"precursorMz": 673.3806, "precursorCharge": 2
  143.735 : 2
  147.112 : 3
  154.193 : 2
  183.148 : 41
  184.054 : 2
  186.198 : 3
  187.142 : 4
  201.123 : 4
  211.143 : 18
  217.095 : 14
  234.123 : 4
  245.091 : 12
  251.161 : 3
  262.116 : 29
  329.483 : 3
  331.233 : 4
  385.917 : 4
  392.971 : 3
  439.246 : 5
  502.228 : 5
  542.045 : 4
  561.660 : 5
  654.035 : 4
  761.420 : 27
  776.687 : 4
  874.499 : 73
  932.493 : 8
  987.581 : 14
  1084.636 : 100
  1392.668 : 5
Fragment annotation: 147.112: y1, 183.148: internal-PI-CO, 211.143: internal-PI, 234.123: a2, 245.091: b2-NH3, 262.116: b2, 331.233: y3, 761.420: y7, 874.499: y8, 987.581: y9, 1084.636: y10
Candidate: FNPILDMLAALK, probability 0.99
Modified residues: none
Formula: C63H104N14O16S
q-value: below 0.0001
Protein: Phosphorylase b kinase regulatory subunit beta (PHKB, Q93100)
Protein's organism: Homo sapiens
Precursor neutral mass: 1344.747 Da

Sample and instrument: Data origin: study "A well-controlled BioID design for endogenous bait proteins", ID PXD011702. The sample under study is from Homo sapiens. Conditions of this sample: strain: HCT116; material: cells; treatment: doxorubicin and biotin; dose: doxorubicin 1 µM; biotin 50 µM; time: 24 h; medium: McCoy's 5A with dialyzed FBS; extract: streptavidin enrichment of biotinylated proteins. The sample was digested using trypsin. Instrument = Q Exactive. Note that fragments of known charge are reported as if singly charged.